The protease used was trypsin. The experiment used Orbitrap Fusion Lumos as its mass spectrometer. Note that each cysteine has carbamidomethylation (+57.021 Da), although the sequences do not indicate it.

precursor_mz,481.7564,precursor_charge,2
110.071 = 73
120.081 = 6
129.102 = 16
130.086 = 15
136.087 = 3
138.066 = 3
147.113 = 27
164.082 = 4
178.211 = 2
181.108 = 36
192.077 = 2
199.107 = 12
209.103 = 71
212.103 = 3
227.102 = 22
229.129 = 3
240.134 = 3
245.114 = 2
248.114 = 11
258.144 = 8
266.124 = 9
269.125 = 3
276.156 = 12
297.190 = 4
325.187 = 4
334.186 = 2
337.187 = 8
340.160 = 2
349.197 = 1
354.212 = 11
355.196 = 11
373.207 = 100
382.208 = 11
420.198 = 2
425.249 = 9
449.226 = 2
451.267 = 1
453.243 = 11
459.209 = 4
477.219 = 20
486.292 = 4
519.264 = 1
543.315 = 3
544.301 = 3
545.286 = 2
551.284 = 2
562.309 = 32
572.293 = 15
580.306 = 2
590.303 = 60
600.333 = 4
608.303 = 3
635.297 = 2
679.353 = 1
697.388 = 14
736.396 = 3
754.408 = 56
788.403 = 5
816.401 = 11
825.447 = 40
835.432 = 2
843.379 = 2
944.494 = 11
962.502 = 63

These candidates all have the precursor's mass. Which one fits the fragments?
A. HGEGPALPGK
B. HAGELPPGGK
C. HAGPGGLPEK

Choice C, HAGPGGLPEK.

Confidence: firm
Interpreted peaks: 110.071 -> H immonium, 129.102 -> y1-H2O, 130.086 -> y1-NH3, 147.113 -> y1, 181.108 -> a2, 199.107 -> int. PE-CO, 209.103 -> b2, 212.103 -> int. GPG, 227.102 -> int. PE, 248.114 -> b3-H2O, 258.144 -> y2-H2O, 266.124 -> b3, 269.125 -> int. GPGG, 276.156 -> y2, 325.187 -> int. PGGL, 349.197 -> y7++, 355.196 -> y3-H2O, 373.207 -> y3, 420.198 -> b5, 449.226 -> a6, 459.209 -> b6-H2O, 477.219 -> b6, 486.292 -> y4, 543.315 -> y5, 551.284 -> int. PGGLPE, 562.309 -> a7, 572.293 -> b7-H2O, 590.303 -> b7, 600.333 -> y6, 697.388 -> y7, 736.396 -> y8-H2O, 754.408 -> y8, 788.403 -> a9, 816.401 -> b9, 825.447 -> y9, 962.502 -> precursor